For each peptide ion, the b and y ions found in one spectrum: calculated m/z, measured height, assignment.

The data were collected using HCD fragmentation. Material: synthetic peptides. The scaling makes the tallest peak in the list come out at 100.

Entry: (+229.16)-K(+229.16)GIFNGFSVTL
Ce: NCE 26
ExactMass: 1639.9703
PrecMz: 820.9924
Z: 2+
peakList:
  233.1496: 13  # y2
  332.2180: 1  # y3
  509.8261: 6  # b5^2
  538.3369: 6  # b6^2
  587.4281: 3  # b1
  611.8711: 28  # b7^2
  655.3871: 72  # b8^2
  704.9213: 100  # b9^2
  755.4451: 91  # b10^2
  757.5336: 4  # b3
  904.6021: 3  # b4
  1018.6450: 2  # b5
  1075.6664: 1  # b6
  1222.7349: 4  # b7
  1309.7668: 2  # b8
  1408.8353: 2  # b9

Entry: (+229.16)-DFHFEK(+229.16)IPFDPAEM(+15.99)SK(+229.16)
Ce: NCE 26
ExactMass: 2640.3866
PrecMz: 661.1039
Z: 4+
peakList:
  305.6752: 16  # y3^2
  345.1971: 7  # b1
  370.1965: 15  # y4^2
  376.2757: 27  # y1
  388.7001: 3  # b4^2
  421.5693: 5  # b6^3
  453.2214: 5  # b5^2
  454.2415: 61  # y6^2
  459.2640: 30  # b7^3
  463.3078: 58  # y2
  511.7549: 5  # y7^2
  540.6377: 7  # b9^3
  578.9800: 90  # b10^3
  610.3431: 44  # y3
  611.3309: 35  # b11^3
  629.3245: 7  # b3
  631.8503: 8  # b6^2
  633.8155: 8  # y9^2
  635.0100: 46  # b12^3
  678.0242: 68  # b13^3
  688.3923: 55  # b7^2
  727.0360: 24  # b14^3
  739.3857: 28  # y4
  810.4229: 15  # y5
  867.9664: 100  # b10^2
  868.9865: 41  # y11^2
  907.4756: 15  # y6
  952.0114: 27  # b12^2
  1016.5327: 17  # b13^2

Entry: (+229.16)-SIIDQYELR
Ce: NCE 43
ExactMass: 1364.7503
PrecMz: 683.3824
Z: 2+
peakList:
  175.1190: 100  # y1
  288.2030: 72  # y2
  317.2022: 49  # b1
  417.2456: 5  # y3
  430.2863: 49  # b2
  543.3704: 27  # b3
  580.3090: 9  # y4
  658.3973: 62  # b4
  708.3675: 51  # y5
  786.4559: 37  # b5
  823.3945: 9  # y6
  936.4785: 9  # y7
  949.5192: 8  # b6
  1049.5626: 5  # y8
  1078.5618: 5  # b7